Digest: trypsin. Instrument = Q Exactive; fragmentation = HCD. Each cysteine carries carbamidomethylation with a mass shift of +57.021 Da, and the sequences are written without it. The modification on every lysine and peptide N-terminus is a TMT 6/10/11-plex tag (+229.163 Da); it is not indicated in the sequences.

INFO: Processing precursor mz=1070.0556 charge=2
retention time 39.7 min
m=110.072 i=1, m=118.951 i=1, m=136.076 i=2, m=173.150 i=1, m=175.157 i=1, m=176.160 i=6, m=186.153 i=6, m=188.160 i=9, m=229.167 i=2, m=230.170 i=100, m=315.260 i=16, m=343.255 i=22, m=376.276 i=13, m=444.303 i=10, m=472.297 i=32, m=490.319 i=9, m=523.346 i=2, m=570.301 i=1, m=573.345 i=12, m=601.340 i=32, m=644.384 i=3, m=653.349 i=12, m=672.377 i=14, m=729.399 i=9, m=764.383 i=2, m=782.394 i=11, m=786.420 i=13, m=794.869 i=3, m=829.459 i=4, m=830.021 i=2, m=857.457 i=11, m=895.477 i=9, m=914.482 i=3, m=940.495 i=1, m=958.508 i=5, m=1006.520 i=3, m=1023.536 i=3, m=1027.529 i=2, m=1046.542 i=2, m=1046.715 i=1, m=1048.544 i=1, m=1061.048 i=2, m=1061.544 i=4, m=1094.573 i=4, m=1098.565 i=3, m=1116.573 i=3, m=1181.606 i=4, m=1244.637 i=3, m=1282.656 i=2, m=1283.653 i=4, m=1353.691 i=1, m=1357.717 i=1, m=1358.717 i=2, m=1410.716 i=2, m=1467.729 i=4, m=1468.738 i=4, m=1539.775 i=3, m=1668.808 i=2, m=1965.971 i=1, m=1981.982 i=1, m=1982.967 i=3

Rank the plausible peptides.
#1 LEEAGGATSAQIEM[Dioxidation]NK, probable

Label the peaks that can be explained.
{"y1": 376.276, "y2": 490.319, "y3": 653.349, "y4": 782.394, "y5": 895.477, "y6": 1023.536, "y7": 1094.573, "y8": 1181.606, "y9": 1282.656, "y10": 1353.691, "y11": 1410.716, "y12": 1467.729, "b1": 343.255, "b2": 472.297, "b3": 601.340, "b4": 672.377, "b5": 729.399, "b6": 786.420, "b7": 857.457, "b8": 958.508, "b10": 1116.573, "b11": 1244.637, "b12": 1357.717, "y4-H2O": 764.383, "b8-H2O": 940.495, "b9-H2O": 1027.529, "b10-H2O": 1098.565, "b13-H2O": 1468.738, "a1": 315.260, "a2": 444.303, "a3": 573.345, "a4": 644.384, "a7": 829.459, "p-H2O²⁺": 1061.048, "p-NH3²⁺": 1061.544, "intact tag": 230.170}

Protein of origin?
Myosin-2 (Myh2, G3UW82), residues 1157 to 1172 (not unique: other genes encoding it, 2).